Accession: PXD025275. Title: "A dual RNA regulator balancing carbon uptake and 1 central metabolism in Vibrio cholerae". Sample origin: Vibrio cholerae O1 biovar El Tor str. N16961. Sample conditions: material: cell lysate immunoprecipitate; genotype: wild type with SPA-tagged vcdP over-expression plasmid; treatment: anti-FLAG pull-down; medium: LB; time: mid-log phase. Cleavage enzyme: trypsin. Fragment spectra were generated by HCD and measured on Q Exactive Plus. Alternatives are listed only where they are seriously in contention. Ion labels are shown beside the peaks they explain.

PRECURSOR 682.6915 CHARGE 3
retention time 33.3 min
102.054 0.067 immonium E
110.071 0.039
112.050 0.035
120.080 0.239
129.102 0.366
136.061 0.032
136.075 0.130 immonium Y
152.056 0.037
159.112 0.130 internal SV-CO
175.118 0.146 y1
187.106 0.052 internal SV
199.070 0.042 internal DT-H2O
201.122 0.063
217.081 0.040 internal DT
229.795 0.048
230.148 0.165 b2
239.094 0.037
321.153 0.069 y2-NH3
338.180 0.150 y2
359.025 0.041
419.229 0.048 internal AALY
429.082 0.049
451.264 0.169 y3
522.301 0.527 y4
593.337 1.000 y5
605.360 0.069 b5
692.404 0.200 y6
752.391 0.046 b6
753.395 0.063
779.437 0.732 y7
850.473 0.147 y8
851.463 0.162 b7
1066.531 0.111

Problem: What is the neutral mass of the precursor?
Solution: M = (m/z − 1.00728) × 3 = 2045.053 Da.

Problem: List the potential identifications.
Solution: TKYVLM(ox)VEDTASVAALYR 99%

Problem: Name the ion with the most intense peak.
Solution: Ion y5 is the peak at m/z 593.337: the last 5 residues (AALYR), charge 1+.